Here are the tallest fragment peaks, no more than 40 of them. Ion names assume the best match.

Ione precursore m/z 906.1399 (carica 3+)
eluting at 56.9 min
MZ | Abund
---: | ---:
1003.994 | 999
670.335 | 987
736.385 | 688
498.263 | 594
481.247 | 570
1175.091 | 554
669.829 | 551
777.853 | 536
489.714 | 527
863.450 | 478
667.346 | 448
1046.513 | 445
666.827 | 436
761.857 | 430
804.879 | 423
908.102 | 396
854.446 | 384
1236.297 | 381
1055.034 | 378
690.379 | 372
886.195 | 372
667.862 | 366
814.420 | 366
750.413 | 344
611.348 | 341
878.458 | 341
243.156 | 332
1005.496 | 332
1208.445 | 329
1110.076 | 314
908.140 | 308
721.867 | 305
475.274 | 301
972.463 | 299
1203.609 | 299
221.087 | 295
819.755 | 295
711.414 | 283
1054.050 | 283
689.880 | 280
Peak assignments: 475.274: y4+, 736.385: y6+, 669.829: y11++, 1003.994: y18++, 1110.076: y20++, 863.450: y23+++, 498.263: b5+, 611.348: b6+, 689.880: b14++, 804.879: y14-NH3++, 750.413: b8-NH3+, 690.379: b14++ M+1
Hits:
- GAIQQIVGKPVGETPDYINFNNITK | weak
Neutral mass: 2715.398 Da

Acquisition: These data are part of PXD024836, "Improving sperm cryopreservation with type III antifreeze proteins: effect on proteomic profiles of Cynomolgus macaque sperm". Sample conditions: organism: Macaca fascicularis; material: sperm. The protease here was trypsin. Data were collected on timsTOF Pro.